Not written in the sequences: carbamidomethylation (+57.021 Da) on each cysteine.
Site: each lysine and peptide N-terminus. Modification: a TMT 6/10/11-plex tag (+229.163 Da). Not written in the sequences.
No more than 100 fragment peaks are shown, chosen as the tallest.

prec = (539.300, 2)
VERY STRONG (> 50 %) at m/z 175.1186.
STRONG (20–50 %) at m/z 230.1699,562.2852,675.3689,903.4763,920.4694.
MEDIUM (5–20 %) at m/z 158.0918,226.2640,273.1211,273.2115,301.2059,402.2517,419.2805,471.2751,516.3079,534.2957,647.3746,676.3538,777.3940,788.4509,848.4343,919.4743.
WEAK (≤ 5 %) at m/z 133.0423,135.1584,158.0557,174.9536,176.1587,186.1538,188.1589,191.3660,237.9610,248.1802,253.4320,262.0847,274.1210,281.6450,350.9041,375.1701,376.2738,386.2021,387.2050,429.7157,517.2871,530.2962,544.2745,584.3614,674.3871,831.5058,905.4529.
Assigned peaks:
| m/z | ion |
|---|---|
| 133.04 | immonium C(cam) |
| 158.09 | y1-NH3+ |
| 175.12 | y1+ |
| 230.17 | whole tag |
| 262.08 | int(TC) |
| 273.12 | y2-NH3+ |
| 273.21 | a1+ |
| 274.12 | int(CL) |
| 301.21 | b1+ |
| 375.17 | int(TCL) |
| 386.20 | y3-NH3+ |
| 387.21 | int(CLL) |
| 402.25 | b2+ |
| 516.31 | y4+ |
| 530.30 | parent-H2O++ |
| 534.30 | a3+ |
| 544.27 | b3-H2O+ |
| 562.29 | b3+ |
| 647.37 | a4+ |
| 675.37 | b4+ |
| 777.39 | y6+ |
| 788.45 | b5+ |
| 903.48 | b6+ |
ID: ATCLLDR
Probability: 0.99
Elemental formula: C42[13C]4H81N12[15N]O14S
Theoretical neutral mass: 1076.5851 Da
Bond coverage: 6 of 6
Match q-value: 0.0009
Protein match: Serine/threonine-protein kinase Nek6 (NEK6, Q9HC98)
Location: 62-68
Protein's organism: Homo sapiens
Measured neutral mass: 1076.585 Da
Stretches of unproven order: none

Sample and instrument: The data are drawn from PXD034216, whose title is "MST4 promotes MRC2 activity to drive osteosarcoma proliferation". The origin of the sample is Homo sapiens. The sample: strain: SaOS-2; material: osteosarcoma cells; tmt mix: MST4 overexpression and empty vector control, three replicates each. Enzymatic digestion was performed using trypsin. Mass spectrometer: Orbitrap Fusion. Fragmentation method: HCD.